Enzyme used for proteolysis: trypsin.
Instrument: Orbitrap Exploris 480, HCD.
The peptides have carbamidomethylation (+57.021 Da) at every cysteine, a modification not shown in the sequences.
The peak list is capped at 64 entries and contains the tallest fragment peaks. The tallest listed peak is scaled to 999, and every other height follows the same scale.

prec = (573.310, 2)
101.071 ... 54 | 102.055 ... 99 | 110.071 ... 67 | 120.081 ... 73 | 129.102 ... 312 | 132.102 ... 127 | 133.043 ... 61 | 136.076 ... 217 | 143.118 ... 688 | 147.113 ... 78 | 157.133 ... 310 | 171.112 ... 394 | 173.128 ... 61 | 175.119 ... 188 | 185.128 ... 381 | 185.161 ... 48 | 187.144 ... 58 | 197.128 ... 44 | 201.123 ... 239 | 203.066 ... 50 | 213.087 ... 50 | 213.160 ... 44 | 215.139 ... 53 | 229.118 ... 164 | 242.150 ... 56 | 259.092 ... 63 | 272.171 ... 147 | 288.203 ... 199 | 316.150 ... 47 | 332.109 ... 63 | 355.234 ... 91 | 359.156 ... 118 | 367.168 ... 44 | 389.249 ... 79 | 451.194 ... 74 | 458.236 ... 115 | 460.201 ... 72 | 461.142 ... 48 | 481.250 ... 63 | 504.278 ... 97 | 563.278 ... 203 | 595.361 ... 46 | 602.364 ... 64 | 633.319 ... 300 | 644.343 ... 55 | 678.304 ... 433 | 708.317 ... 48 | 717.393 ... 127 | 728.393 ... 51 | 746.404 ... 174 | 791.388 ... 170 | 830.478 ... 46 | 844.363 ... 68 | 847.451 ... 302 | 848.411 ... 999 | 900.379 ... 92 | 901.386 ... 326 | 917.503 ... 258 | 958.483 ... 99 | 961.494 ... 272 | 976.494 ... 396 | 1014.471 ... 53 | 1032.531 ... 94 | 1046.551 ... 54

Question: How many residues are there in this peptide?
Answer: 11 amino acid residues.

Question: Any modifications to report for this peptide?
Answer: No.

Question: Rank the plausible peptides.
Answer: LAIGIDSETAR
Assignment confidence: 99%

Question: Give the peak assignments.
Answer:
mz,ion
102.06,E immonium
157.13,a2
175.12,y1
185.13,b2
242.15,int(AIG)
316.15,int(IDS)
332.11,int(DSE)
355.23,b4
458.24,y4-H2O
481.25,y9²⁺
563.28,y5
678.30,y6
791.39,y7
848.41,y8
961.49,y9
1032.53,y10
Another precursor seems to contribute: AVETLEDTLR, 2+, precursor 573.80. Ions: b2 171.11, y2 288.20, y3 389.25, y4 504.28, y5 633.32, y6 746.40, y7 847.45, y8 976.49